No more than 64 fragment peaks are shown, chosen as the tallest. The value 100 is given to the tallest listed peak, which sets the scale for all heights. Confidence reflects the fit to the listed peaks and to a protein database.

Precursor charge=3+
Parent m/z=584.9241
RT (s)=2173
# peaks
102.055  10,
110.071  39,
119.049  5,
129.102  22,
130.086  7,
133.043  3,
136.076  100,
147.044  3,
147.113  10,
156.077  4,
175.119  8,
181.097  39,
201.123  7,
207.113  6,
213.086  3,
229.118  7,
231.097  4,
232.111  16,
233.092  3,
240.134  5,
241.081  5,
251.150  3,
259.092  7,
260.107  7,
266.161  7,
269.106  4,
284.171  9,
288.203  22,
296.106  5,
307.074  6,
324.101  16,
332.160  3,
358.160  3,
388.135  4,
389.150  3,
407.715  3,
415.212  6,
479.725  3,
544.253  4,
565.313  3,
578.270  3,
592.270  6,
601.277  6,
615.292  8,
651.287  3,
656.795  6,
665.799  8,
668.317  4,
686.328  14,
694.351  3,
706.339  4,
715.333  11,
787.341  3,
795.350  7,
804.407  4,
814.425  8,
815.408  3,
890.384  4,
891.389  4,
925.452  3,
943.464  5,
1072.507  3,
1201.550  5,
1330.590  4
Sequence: YC[Carbamidomethyl]VEEEEKAAEMHK
Match probability: 0.99
Competing matches: -
Elemental formula: C73H113N19O27S2
Share of listed intensity explained: 74%
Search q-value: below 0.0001
Protein match: General transcription factor II-I (GTF2I, P78347)
Protein positions: 79-92
Measured neutral mass: 1751.750 Da
Residues whose order the peaks leave open: none
Peak identities:
102.055 → immonium E
110.071 → immonium H
129.102 → y1-18
130.086 → y1-17
133.043 → immonium C(cam)
136.076 → immonium Y
147.113 → y1
201.123 → internal VE-28
229.118 → internal VE
231.097 → internal EE-28
232.111 → internal C[Carbamidomethyl]V-28
241.081 → internal EE-18
259.092 → internal EE
260.107 → internal C[Carbamidomethyl]V
266.161 → y2-18
269.106 → internal MH
284.171 → y2
296.106 → a2
324.101 → b2
358.160 → internal VEE
388.135 → internal EEE
389.150 → internal C[Carbamidomethyl]VE
407.715 → y7^2
415.212 → y3
544.253 → y4
592.270 → y10-18^2
601.277 → y10^2
615.292 → y5
656.795 → y11-18^2
665.799 → y11^2
668.317 → y6-18
686.328 → y6
715.333 → y12^2
795.350 → y13^2
814.425 → y7
925.452 → y8-18
943.464 → y8
1072.507 → y9
1201.550 → y10
1330.590 → y11

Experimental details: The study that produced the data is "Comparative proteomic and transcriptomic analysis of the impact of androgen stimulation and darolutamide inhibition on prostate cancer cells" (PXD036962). Organism(s): Homo sapiens. The sample: strain: VCaP; material: prostate cancer cell line. Proteolysis was carried out with trypsin. Run on Q Exactive Plus, fragmented with HCD.